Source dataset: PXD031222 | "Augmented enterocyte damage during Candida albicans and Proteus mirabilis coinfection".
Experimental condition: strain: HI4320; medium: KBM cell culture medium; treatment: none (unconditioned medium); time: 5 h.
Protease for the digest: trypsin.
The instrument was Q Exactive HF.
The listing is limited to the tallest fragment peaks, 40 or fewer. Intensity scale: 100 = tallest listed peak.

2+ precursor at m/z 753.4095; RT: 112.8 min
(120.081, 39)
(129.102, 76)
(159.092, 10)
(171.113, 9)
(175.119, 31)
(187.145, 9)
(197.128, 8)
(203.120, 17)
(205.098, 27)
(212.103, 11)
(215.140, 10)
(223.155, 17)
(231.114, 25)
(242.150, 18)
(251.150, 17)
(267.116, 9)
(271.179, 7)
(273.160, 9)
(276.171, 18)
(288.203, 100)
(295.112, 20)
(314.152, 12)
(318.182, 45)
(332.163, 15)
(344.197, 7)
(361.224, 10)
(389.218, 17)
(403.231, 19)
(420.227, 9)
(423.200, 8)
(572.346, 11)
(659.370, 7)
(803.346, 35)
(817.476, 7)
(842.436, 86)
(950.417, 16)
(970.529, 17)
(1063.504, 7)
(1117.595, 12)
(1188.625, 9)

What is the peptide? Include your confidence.
  FGLAFKPNIDDLR, probability 99%

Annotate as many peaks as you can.
y_2	288.203
y_7	842.436
b_3	318.182
imm. F	120.081
y_1	175.119
b_2	205.098
y_3	403.231
internal FK	276.171
internal GLA	242.150
b_4	389.218
y_8	970.529
y_9	1117.595
internal PN	212.103
a_4	361.224
y_10	1188.625
internal GL	171.113
y_2-NH3	271.179

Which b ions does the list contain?
b2, b3 and b4.

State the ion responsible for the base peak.
You are looking at y_2 at m/z 288.203, which corresponds to the last 2 residues (LR), charge 1+.

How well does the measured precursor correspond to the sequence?
+0.4 ppm, based on a calculated m/z of 753.4092.

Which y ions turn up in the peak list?
y1, y2, y3, y7, y8, y9 and y10.